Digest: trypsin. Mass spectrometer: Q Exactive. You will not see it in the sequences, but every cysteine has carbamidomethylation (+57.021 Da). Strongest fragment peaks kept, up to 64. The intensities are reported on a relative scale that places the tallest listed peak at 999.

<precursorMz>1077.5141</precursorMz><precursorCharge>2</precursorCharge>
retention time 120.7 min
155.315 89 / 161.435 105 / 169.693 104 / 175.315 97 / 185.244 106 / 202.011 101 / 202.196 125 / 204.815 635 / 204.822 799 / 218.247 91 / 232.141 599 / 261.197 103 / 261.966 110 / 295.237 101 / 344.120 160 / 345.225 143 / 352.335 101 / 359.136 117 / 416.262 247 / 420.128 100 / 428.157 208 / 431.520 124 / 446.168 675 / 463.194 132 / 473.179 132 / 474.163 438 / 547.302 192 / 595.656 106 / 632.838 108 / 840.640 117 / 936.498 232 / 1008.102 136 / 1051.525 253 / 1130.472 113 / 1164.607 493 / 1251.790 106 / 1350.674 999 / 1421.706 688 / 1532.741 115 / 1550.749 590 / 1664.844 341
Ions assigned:
- 232.141: y2
- 345.225: y3
- 416.262: y4
- 547.302: y5
- 936.498: y8
- 1051.525: y9
- 1164.607: y10
- 1350.674: y12
- 1421.706: y13
- 1550.749: y14
- 344.120: b4
- 1532.741: y14-H2O
- 473.179: b5-H2O
- 474.163: b5-NH3
Putative IDs:
#1 DGNGFIEAGELDEFLMALGR (99%)
Theoretical neutral mass: 2153.0099 Da | Bond coverage: 11 of 19 | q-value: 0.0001 | Measured neutral mass: 2153.014 Da | Stretches of unproven order: D1-G4, F5-I6, G9-E10, E13-L15, G19-R20